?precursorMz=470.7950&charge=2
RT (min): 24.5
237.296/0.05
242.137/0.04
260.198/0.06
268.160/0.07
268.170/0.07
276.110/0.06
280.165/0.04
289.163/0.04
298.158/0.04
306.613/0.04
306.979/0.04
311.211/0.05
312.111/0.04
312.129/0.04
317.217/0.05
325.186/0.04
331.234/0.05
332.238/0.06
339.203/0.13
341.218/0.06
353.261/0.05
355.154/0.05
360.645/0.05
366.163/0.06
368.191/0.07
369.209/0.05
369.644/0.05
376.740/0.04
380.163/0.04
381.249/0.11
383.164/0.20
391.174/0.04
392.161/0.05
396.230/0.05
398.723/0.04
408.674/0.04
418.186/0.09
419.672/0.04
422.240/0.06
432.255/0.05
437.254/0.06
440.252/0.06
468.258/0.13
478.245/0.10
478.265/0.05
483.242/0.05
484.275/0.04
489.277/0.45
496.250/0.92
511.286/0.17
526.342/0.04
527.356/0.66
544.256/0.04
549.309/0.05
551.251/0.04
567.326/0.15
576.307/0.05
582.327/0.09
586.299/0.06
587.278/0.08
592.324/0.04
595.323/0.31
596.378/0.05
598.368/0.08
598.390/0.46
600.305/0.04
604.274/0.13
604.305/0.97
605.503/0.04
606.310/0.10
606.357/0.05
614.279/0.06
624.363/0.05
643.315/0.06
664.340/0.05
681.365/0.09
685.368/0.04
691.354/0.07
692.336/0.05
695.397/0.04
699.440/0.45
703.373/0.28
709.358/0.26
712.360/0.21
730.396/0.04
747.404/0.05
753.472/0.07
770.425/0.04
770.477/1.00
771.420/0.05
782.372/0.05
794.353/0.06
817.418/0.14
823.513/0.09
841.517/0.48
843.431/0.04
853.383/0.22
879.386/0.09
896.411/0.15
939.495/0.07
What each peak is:
y2 260.20
y3 331.23
y5 527.36
y6 598.39
y7 699.44
y8 770.48
y9 841.52
b6 511.29
y7-18^2+ 341.22
y8-18^2+ 376.74
y9-18 823.51
b4-18 325.19
APVA internal 339.20
PVAL internal 381.25
Possible identities:
1) VAATAPVALK (99%)
Modifications: none; Formula: C43H77N11O12; Theoretical neutral mass: 939.5753 Da; Mass error: +0.1 ppm; Share of listed intensity explained: 31%; Bond coverage: 8 of 9; From protein: Aminopeptidase (CCNA_02588, A0A0H3CB14); Species: Caulobacter vibrioides; Neutral mass: 939.575 Da

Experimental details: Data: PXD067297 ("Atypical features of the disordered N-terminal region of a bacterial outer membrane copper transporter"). The material is from Caulobacter vibrioides NA1000. Proteins were cut into peptides with trypsin. Instrument = timsTOF Pro.